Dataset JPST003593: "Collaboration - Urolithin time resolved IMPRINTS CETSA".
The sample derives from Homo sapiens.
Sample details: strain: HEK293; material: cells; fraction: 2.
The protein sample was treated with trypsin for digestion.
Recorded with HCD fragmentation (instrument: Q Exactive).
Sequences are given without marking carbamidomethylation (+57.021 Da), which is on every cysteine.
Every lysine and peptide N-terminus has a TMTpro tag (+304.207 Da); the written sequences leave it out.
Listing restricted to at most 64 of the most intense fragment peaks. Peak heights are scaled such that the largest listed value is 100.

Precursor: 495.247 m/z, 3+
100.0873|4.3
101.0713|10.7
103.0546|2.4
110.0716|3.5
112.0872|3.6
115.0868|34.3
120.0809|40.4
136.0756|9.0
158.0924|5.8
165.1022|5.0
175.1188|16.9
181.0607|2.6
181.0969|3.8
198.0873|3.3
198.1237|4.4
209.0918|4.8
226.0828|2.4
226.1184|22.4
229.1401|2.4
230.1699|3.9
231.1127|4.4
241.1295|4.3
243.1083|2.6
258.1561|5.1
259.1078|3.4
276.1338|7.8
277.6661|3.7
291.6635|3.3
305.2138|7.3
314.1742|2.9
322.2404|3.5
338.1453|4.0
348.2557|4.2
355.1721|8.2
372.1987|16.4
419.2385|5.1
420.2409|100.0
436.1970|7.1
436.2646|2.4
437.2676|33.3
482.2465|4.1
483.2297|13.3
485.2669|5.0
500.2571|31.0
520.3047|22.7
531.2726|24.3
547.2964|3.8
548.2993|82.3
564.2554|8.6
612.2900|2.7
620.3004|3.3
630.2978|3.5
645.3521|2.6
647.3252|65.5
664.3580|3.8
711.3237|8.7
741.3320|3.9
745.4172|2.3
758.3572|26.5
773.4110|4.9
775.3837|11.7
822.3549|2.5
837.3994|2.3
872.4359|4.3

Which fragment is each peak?
175.1188  y1
436.1970  y3
564.2554  y4
711.3237  y5
420.2409  b1
548.2993  b2
645.3521  b3
773.4110  b4
158.0924  y1-NH3
258.1561  y2-CH4SO
372.1987  y3-CH4SO
500.2571  y4-CH4SO
647.3252  y5-CH4SO
775.3837  y6-CH4SO
822.3549  y6-NH3
872.4359  y7-CH4SO
531.2726  b2-NH3
520.3047  a2
745.4172  a4
198.1237  int(QP-CO)
226.1184  int(QP)
243.1083  int(QN)
276.1338  int(QF)
101.0713  imm(Q)
112.0872  imm(R-NH3)
120.0809  imm(F)
305.2138  whole tag

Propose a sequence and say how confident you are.
DQPQFQNM[Oxidation]R
Conf.: 99%
Other possibilities: none

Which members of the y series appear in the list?
y1, y3, y4 and y5.

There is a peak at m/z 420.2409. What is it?
The peak at m/z 420.2409 comes from b1, that is, the first residue (D), charge 1+.

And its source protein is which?
UV excision repair protein RAD23 homolog A (RAD23A, P54725), residues 237 to 245.

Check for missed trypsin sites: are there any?
None were missed.